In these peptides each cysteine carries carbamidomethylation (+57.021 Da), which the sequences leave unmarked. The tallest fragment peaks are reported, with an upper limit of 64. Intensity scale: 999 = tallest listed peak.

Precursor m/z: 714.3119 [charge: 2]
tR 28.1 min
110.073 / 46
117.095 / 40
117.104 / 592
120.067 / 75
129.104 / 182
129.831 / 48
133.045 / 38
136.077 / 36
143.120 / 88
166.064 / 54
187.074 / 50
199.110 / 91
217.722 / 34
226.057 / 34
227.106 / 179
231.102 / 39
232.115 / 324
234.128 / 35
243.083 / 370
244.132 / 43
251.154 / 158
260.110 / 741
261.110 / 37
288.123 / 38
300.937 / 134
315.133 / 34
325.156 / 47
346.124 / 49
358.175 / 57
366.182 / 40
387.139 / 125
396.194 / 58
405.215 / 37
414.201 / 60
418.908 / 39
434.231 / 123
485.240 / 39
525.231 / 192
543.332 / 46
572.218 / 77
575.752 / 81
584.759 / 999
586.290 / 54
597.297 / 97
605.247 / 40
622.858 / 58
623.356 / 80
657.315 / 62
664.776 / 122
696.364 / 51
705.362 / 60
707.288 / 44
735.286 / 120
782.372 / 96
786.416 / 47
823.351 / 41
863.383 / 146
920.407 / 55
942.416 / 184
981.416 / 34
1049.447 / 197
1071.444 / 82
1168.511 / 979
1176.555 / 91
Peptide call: VCPECGQYKGET - 99%
Share of listed intensity explained: 56% | Precursor neutral mass: 1426.609 Da | Specificity: one end was not made by the enzyme | Residues the ladder does not order: P3-E4, G6-Q7, K9-E11
Fragment assignments: [(120.067, "y1"), (434.231, "y4"), (597.297, "y5"), (782.372, "y7"), (942.416, "y8"), (1168.511, "y10"), (584.759, "y10^2+"), (664.776, "y11^2+"), (260.110, "b2"), (231.102, "y2-H2O"), (288.123, "y3-H2O"), (575.752, "y10-H2O^2+"), (232.115, "a2"), (187.074, "int(GE)"), (199.110, "int(PE-CO)"), (227.106, "int(PE)"), (346.124, "int(CGQ)"), (387.139, "int(CPE)"), (572.218, "int(PECGQ)"), (735.286, "int(PECGQY)"), (133.045, "immonium C(cam)"), (136.077, "immonium Y")]

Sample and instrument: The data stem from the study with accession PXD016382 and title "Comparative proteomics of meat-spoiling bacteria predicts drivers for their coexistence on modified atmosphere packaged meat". Enzymatic digestion was performed using trypsin. The mass spectrometer used was Q Exactive HF-X, with HCD as the fragmentation method.